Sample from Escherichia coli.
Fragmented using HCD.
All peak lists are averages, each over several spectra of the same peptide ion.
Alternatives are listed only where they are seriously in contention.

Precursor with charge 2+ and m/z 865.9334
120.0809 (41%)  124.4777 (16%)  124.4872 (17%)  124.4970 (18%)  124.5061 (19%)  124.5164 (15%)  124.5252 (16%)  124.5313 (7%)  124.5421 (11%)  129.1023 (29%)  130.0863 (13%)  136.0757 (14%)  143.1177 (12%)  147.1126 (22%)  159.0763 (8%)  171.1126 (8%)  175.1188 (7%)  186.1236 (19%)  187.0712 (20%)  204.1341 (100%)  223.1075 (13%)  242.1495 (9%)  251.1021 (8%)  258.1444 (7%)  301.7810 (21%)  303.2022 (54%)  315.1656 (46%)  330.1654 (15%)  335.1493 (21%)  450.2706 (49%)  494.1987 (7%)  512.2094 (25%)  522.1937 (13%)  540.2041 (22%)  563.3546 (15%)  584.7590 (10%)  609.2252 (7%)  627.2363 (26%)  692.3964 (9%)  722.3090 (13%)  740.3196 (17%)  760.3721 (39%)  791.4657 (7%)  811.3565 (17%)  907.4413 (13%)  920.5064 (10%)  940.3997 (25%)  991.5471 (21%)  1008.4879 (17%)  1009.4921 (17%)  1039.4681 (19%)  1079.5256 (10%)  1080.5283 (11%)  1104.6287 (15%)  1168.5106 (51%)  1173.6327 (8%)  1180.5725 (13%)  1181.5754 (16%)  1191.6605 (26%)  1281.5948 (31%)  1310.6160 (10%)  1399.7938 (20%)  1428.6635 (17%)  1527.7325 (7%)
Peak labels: 147.11 is y1, 204.13 is y2, 303.20 is y3, 450.27 is y4, 563.35 is y5, 692.40 is y6, 791.47 is y7, 920.51 is y8, 991.55 is y9, 1104.63 is y10, 1191.66 is y11, 187.07 is b2, 540.20 is b5, 627.24 is b6, 740.32 is b7, 811.36 is b8, 940.40 is b9, 1039.47 is b10, 1168.51 is b11, 584.76 is b11++, 1281.59 is b12, 1428.66 is b13, 1527.73 is b14, 129.10 is y1-H2O, 130.09 is y1-NH3, 186.12 is y2-H2O, 522.19 is b5-H2O, 609.23 is b6-H2O, 722.31 is b7-H2O, 159.08 is a2, 512.21 is a5, 120.08 is F immonium
Best match: GEESHSLAEVEIFVGK
Chance of being right: 99%
Modified residues: none; Formula: C76H119N19O27; Calculated mass: 1729.8523 Da; Backbone bonds with an ion: 12 of 15; Source protein: Ribonuclease G (rng, P0A9J0)